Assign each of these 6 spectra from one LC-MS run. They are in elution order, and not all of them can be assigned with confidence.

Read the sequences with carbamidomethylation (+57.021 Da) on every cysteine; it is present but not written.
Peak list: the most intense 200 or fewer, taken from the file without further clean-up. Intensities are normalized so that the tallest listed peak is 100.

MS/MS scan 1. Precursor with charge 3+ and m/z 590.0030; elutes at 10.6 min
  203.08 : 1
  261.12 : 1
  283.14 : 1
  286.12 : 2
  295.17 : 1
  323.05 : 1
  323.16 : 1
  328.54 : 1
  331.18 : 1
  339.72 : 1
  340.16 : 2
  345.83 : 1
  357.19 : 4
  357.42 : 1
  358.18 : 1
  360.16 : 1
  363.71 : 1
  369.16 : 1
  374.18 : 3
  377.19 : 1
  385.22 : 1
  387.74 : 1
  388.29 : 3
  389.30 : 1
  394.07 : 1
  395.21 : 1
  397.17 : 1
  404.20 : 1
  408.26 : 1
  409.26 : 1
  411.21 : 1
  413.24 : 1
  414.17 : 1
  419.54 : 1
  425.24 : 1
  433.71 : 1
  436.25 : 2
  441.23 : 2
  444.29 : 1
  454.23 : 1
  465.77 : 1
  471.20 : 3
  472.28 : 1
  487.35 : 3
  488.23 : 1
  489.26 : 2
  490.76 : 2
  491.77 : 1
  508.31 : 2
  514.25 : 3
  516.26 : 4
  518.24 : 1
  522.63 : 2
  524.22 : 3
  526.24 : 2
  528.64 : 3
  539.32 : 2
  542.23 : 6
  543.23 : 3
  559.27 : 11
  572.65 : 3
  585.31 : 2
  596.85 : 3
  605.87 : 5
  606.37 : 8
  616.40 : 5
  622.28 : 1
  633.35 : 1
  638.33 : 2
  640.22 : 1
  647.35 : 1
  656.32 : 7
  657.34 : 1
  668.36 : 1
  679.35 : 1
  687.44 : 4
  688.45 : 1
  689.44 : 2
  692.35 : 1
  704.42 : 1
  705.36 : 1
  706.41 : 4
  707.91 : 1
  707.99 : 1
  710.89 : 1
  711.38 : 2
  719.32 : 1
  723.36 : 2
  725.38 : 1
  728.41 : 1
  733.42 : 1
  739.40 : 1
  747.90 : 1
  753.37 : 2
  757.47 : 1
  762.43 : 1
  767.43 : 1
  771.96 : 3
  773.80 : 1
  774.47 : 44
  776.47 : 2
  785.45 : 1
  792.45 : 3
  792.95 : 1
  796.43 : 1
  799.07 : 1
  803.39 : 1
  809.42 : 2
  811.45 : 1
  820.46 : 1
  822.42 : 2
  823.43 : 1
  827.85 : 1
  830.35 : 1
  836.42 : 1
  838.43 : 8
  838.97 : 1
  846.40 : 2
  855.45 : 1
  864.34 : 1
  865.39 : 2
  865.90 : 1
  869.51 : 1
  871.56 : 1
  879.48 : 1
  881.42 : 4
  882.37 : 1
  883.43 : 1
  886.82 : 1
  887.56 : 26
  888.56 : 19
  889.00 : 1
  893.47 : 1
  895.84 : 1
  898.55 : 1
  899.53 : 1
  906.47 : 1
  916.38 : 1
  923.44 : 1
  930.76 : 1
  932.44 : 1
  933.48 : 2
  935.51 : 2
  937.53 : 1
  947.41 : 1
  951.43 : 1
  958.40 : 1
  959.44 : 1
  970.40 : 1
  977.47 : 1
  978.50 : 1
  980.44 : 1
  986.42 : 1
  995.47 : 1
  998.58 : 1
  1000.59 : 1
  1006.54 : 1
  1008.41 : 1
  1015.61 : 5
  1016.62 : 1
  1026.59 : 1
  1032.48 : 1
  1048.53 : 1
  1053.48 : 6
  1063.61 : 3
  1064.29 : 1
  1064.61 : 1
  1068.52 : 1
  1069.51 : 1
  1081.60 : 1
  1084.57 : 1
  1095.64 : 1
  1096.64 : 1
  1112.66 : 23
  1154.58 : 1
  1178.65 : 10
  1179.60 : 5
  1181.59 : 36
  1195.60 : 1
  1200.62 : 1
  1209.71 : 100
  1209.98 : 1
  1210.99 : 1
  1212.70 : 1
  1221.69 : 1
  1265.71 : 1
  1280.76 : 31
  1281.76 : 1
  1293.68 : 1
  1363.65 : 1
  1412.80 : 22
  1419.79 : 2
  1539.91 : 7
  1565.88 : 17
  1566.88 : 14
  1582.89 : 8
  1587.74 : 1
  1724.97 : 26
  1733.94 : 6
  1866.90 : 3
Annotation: y3 at 388.29, y4 at 487.35, y5 at 616.40, y6 at 687.44, y7 at 774.47, y7 2+ at 387.74, y8 at 887.56, y8 2+ at 444.29, y9 at 1015.61, y9 2+ at 508.31, y10 at 1112.66, y11 at 1209.71, y12 at 1280.76, y13 2+ at 706.41, y14 at 1539.91, b3 at 357.19, b4 at 488.23, b5 at 559.27, b6 at 656.32, b7 at 753.37, b7 2+ at 377.19, b8 at 881.42, b15 2+ at 811.45, y9-NH3 at 998.58, y10-NH3 at 1095.64, y11-NH3 2+ at 596.85, b3-NH3 at 340.16, b4-NH3 at 471.20, b5-NH3 at 542.23, b9-NH3 at 977.47, b13-NH3 at 1363.65, int AEVL at 413.24, y3 iso1 at 389.30, b5-NH3 iso1 at 543.23, y6 iso1 at 688.45, y8 iso1 at 888.56, y9 iso1 at 1016.62, y10-NH3 iso1 at 1096.64, y12 iso1 at 1281.76
Best hit: [+43.0058]-GQKMAPPQISAEVLKK
Probability: 85%
Next best: something else (15%)

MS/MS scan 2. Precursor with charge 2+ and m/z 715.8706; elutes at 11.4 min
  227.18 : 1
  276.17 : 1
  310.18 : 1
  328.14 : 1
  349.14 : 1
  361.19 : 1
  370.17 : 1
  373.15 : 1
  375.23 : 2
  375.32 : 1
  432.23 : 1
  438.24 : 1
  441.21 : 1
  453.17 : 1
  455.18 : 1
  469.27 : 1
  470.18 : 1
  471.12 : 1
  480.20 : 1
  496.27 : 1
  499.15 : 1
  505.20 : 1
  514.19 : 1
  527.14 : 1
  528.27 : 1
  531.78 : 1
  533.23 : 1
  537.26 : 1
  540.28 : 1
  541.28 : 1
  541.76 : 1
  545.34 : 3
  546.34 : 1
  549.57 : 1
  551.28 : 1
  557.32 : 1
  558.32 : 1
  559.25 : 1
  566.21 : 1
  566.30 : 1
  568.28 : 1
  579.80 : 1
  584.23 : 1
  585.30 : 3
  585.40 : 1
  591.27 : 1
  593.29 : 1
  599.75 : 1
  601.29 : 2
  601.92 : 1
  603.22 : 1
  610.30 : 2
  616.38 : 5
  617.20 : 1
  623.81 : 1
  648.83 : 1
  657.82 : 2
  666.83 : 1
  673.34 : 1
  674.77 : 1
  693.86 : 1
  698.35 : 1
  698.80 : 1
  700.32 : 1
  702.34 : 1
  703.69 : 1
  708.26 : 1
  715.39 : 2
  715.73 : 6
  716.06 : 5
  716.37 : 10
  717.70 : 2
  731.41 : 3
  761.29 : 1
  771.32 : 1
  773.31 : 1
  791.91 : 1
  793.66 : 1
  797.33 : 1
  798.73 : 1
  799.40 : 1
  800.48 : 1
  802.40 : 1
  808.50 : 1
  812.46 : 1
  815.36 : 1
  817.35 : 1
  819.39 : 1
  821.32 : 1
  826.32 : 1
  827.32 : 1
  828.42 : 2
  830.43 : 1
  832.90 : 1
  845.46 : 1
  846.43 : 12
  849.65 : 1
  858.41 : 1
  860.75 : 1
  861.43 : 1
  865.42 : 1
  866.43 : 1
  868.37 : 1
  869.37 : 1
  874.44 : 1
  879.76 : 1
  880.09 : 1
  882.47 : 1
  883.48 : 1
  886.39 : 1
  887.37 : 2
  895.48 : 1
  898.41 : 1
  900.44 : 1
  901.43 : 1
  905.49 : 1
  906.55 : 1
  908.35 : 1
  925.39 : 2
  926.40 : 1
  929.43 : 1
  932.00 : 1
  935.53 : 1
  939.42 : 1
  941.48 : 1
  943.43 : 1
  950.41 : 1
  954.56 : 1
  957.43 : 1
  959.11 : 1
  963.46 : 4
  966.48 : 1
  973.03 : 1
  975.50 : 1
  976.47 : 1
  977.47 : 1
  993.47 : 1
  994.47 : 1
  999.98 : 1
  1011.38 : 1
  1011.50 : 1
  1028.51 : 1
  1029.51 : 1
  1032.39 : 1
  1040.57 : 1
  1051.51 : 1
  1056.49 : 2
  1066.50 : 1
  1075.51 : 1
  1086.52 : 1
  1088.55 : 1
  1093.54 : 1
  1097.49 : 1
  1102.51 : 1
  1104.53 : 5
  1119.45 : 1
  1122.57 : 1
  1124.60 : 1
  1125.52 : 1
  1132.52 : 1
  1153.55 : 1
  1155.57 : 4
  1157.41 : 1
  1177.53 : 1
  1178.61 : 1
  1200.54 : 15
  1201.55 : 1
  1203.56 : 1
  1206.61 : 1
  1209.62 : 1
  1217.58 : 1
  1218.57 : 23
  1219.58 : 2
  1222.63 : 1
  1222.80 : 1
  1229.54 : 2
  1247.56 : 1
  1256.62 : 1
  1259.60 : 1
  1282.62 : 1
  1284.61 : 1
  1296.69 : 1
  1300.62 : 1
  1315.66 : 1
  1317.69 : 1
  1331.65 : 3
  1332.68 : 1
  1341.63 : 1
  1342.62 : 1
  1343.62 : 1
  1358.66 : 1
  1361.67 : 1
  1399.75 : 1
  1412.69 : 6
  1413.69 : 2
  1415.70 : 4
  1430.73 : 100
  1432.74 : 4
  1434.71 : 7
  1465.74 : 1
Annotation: y2 at 276.17, y3 at 375.23, y5 at 545.34, y6 at 616.38, y7 at 731.41, y8 at 846.43, y10 at 1104.53, y11 at 1218.57, y12 at 1331.65, b4 at 438.24, b5 at 585.30, b6 at 700.32, b7 at 815.36, b8 at 886.39, b9 at 943.43, b10 at 1056.49, b11 at 1155.57, b12 at 1256.62, y8-H2O at 828.42, y9-H2O at 975.50, y9-NH3 at 976.47, y10-H2O at 1086.52, y11-H2O at 1200.54, y11-NH3 2+ at 601.29, y12-NH3 2+ at 657.82, b3-NH3 at 310.18, b5-NH3 at 568.28, b8-H2O at 868.37, b9-H2O at 925.39, a10 at 1028.51, prec at 1430.73, y5 iso1 at 546.34, b8-H2O iso1 at 869.37, y9-NH3 iso1 at 977.47, a10 iso1 at 1029.51, y11-H2O iso1 at 1201.55, y11 iso1 at 1219.58
Best hit: VLNQ[-17.0265]FDDAGIVTR
Probability: 50%
Next best: VLN[-17.0265]QFDDAGIVTR (20%); something else (30%)

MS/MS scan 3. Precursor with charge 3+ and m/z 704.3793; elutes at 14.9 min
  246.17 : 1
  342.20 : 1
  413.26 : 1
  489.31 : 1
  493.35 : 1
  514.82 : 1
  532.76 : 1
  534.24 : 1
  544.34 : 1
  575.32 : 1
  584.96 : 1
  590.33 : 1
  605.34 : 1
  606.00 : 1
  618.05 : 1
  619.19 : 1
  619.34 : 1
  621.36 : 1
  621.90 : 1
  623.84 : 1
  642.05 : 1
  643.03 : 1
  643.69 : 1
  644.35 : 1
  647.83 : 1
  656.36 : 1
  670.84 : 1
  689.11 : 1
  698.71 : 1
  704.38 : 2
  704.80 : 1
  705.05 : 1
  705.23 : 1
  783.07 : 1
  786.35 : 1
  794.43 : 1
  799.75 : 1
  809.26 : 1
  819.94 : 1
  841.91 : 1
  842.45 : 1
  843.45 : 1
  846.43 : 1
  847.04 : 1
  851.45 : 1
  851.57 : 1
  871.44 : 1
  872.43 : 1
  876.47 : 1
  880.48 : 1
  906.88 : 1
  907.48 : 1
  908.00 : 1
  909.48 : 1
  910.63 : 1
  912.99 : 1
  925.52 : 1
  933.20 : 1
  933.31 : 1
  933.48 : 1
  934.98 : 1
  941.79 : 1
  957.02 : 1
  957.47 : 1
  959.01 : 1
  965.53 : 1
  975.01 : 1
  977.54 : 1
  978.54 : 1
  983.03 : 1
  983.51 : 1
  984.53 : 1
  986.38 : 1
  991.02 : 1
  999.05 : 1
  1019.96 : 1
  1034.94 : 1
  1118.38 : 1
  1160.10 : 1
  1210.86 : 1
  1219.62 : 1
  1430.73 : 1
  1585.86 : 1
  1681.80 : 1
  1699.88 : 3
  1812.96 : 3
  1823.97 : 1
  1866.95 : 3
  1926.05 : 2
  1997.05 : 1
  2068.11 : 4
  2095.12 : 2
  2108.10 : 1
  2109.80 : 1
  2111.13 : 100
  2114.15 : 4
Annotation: y8 2+ at 514.82, y11 2+ at 656.36, y14 at 1699.88, y15 at 1812.96, y16 at 1926.05, y17 at 1997.05, y17 2+ at 999.05, b8 at 871.44, b16 2+ at 933.48, b17 2+ at 983.03, prec-NH3 3+ at 698.71, prec 3+ at 704.38, prec at 2111.13
Best hit: [+43.0058]-AALIDCLAPDRRVEIEVK
Probability: 35%
Next best: something else (65%)

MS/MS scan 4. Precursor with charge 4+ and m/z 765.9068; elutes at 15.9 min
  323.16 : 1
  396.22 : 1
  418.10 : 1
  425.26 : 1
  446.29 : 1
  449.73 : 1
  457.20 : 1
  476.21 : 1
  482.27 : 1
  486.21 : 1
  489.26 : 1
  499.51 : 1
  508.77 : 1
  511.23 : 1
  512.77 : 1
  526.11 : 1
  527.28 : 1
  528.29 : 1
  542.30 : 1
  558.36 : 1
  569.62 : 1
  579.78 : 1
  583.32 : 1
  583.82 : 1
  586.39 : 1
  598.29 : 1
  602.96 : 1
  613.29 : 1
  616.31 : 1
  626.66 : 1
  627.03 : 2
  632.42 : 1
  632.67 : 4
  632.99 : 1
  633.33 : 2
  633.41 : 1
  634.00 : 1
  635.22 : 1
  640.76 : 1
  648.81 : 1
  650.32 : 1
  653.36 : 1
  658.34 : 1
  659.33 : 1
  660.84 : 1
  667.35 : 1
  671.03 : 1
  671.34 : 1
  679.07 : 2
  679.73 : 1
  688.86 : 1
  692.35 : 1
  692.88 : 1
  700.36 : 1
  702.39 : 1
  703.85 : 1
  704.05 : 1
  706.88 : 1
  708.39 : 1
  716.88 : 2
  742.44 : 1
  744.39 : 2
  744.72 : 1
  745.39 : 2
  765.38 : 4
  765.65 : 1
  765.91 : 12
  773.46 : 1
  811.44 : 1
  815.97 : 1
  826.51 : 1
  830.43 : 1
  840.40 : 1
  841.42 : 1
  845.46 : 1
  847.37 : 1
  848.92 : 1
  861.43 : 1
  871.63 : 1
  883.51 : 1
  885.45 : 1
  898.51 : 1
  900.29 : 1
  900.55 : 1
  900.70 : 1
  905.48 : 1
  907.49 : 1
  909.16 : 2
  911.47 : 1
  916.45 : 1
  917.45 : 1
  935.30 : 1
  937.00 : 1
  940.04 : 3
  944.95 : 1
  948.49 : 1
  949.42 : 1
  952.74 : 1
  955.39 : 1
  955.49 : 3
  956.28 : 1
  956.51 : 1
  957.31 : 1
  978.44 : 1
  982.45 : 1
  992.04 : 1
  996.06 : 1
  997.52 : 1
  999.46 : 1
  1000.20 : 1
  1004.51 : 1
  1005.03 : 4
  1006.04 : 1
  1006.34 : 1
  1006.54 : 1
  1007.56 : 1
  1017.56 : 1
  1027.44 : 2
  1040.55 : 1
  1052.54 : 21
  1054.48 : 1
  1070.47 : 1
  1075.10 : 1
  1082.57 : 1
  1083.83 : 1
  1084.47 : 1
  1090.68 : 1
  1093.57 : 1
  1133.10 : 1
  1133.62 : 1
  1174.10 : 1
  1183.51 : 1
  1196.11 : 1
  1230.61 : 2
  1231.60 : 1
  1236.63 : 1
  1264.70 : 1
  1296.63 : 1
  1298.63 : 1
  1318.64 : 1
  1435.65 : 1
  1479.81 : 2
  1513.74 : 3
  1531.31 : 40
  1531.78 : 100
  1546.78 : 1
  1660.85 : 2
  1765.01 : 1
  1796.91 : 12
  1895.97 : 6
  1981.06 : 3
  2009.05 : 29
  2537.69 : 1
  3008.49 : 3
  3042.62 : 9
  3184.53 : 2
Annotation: y3 at 425.26, y7 at 811.44, y8 2+ at 449.73, y9 at 955.49, y10 at 1052.54, y11 2+ at 583.32, y12 at 1264.70, y16 at 1765.01, y20 2+ at 1075.10, b5 at 598.29, b9 at 1027.44, b10 at 1084.47, b12 at 1296.63, b12 2+ at 648.81, b14 at 1546.78, b15 2+ at 830.43, b16 at 1796.91, b17 at 1895.97, b17 2+ at 948.49, b17 3+ at 632.67, b18 at 2009.05, b18 2+ at 1005.03, y13-NH3 2+ at 692.88, a18 at 1981.06, prec 4+ at 765.91
Best hit: HAEFLAQDDGVIHLLHVLPGSAS[+27.9949]LSLHR
Probability: 10%
Next best: HAEFLAQDDGVIHLLHVLPGSASLS[+27.9949]LHR (10%); HAEFLAQDDGVIHLLHVLPGS[+27.9949]ASLSLHR (10%); something else (70%)

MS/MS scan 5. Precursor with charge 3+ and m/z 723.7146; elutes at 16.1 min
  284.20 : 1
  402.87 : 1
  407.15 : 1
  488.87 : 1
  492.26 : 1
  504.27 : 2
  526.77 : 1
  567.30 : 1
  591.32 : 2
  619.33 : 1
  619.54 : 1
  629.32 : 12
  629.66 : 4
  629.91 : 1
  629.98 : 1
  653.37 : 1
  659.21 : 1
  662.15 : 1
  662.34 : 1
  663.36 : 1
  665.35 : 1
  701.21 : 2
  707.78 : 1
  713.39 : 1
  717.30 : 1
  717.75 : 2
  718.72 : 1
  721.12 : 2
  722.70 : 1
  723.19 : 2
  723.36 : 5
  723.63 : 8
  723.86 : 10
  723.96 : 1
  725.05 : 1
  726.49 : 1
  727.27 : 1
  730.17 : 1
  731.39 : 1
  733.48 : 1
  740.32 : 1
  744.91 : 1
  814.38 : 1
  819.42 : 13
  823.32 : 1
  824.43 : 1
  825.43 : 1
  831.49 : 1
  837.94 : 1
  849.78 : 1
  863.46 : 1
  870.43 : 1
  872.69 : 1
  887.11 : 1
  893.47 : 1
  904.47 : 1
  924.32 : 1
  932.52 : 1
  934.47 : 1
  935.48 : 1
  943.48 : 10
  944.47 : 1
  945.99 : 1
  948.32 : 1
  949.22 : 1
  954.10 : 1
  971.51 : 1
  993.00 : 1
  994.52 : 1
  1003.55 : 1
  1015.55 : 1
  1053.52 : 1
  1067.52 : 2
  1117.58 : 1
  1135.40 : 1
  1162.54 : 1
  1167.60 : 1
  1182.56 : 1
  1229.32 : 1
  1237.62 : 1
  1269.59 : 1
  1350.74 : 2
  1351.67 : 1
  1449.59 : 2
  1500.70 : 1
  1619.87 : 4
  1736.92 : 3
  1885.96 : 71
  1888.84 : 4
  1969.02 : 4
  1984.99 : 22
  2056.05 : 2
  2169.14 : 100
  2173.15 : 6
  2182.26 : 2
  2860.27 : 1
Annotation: y6 at 504.27, y9 at 819.42, y10 at 932.52, y11 at 1003.55, y12 at 1117.58, y19 at 1885.96, y19 2+ at 943.48, y19 3+ at 629.32, y20 at 1984.99, y20 2+ at 993.00, y20 3+ at 662.34, y21 at 2056.05, b3 at 284.20, b12 2+ at 619.33, b13 at 1350.74, b17 at 1736.92, b18 2+ at 904.47, y19-H2O 2+ at 934.47, b16-H2O 2+ at 824.43, prec at 2169.14, y19 3+ iso1 at 629.66, y19 3+ iso2 at 629.98
Best hit: IAVPDGEKT[+27.9949]LNAIDSLAASGAK
Probability: 35%
Next best: something else (65%)

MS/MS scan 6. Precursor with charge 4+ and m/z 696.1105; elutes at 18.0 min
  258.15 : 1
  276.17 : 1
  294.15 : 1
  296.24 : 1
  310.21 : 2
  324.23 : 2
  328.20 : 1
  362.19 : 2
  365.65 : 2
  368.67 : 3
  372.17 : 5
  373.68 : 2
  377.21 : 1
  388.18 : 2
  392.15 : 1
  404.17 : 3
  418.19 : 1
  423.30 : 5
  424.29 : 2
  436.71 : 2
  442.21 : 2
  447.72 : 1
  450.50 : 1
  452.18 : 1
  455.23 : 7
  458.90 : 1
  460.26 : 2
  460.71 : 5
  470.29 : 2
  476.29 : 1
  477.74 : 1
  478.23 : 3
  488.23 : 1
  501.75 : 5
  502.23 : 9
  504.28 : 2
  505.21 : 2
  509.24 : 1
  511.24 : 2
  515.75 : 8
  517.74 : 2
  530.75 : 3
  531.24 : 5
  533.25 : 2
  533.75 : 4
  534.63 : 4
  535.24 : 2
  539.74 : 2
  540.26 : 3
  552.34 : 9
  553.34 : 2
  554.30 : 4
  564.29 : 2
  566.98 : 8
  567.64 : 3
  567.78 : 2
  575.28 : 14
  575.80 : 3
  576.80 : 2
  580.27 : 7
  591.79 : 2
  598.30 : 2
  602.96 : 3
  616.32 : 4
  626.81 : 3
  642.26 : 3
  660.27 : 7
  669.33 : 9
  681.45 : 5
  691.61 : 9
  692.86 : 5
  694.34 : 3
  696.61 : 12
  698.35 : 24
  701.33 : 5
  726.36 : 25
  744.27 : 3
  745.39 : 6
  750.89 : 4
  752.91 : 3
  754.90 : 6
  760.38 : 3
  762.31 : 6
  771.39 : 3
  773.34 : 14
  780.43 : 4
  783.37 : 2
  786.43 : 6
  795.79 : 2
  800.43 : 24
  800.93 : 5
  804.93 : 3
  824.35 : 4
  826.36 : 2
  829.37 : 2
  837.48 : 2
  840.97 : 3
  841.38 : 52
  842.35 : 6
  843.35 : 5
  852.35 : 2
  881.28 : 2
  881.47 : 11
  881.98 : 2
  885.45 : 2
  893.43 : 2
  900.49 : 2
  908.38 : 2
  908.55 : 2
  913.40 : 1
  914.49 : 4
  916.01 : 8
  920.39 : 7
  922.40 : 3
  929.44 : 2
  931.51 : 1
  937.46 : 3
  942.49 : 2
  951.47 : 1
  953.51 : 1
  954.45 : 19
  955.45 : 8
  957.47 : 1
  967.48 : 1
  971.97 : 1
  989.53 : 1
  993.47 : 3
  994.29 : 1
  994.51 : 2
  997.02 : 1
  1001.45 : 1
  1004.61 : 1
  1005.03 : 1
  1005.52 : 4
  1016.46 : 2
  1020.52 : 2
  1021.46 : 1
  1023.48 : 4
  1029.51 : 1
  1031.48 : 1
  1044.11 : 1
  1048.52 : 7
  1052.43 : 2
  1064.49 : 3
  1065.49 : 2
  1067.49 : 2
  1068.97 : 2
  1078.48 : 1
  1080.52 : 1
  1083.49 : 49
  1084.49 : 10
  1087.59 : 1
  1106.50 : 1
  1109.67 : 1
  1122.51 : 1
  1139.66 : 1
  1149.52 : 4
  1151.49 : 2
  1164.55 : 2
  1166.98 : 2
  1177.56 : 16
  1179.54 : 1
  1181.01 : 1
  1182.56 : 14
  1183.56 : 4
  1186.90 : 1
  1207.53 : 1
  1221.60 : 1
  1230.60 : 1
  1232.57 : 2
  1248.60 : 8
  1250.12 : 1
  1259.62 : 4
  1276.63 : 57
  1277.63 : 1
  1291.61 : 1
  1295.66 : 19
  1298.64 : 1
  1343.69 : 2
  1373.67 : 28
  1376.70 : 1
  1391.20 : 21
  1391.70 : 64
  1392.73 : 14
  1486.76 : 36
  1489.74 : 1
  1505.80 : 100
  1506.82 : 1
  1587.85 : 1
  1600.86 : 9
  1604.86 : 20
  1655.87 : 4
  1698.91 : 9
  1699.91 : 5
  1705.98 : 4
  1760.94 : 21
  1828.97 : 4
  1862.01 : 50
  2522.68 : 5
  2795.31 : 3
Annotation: y4 at 455.23, y5 at 554.30, y6 at 669.33, y7 at 726.36, y8 at 841.38, y9 at 954.45, y9 2+ at 477.74, y10 at 1083.49, y11 at 1182.56, y11 2+ at 591.79, y12 at 1295.66, y14 at 1505.80, y15 at 1604.86, y17 at 1760.94, y18 at 1862.01, y18 2+ at 931.51, y19 2+ at 1005.03, b6 at 660.27, b7 at 773.34, b8 2+ at 460.71, b9 at 1021.46, b9 2+ at 511.24, b10 at 1078.48, b10 2+ at 539.74, b11 at 1177.56, b12 at 1276.63, b13 at 1373.67, b14 at 1486.76, b15 2+ at 800.43, b16 at 1698.91, b17 2+ at 914.49, y8-NH3 at 824.35, y10-H2O 2+ at 533.25, y10-NH3 2+ at 533.75, y11-H2O at 1164.55, y13-NH3 at 1391.70, y15-NH3 at 1587.85, b6-H2O at 642.26, b9-CH4SO at 957.47, b9-H2O 2+ at 502.23, b10-H2O 2+ at 530.75, b10-NH3 2+ at 531.24, b11-H2O 2+ at 580.27, b16-H2O 2+ at 840.97, b20-NH3 2+ at 1048.52, a9 at 993.47, prec-H2O 4+ at 691.61, prec 2+ at 1391.20, int VPIL at 423.30, int PILVE at 552.34, int PILVE iso1 at 553.34, b15 2+ iso1 at 800.93, y9 iso1 at 955.45, y10 iso1 at 1084.49, y11 iso1 at 1183.56, b12 iso1 at 1277.63, b16 iso1 at 1699.91
Best hit: M[+15.9949]S[-18.0106]KGEELFTGVVPILVELDGDVNGHK
Probability: 75%
Next best: M[+15.9949]SKGE[-18.0106]ELFTGVVPILVELDGDVNGHK (5%); M[+15.9949]SKGEE[-18.0106]LFTGVVPILVELDGDVNGHK (5%)

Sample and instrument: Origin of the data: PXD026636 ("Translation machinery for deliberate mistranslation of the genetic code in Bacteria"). The sample was obtained from Escherichia coli. The study examines whether an unusual prolyl-tRNA synthetase isoform (ProRSx) and its tRNA (tRNAProA), found mainly in plant-pathogenic Streptomyces, let cells read GCU alanine codons as proline. A GFP-mCherry reporter protein was purified from Escherichia coli and analysed by mass spectrometry to detect Ala→Pro substitutions. The sample: material: affinity-purified GFP-mCherry reporter protein; extract: trypsin and chymotrypsin digest. The enzyme used for digestion was trypsin. The spectra were recorded on timsTOF Pro.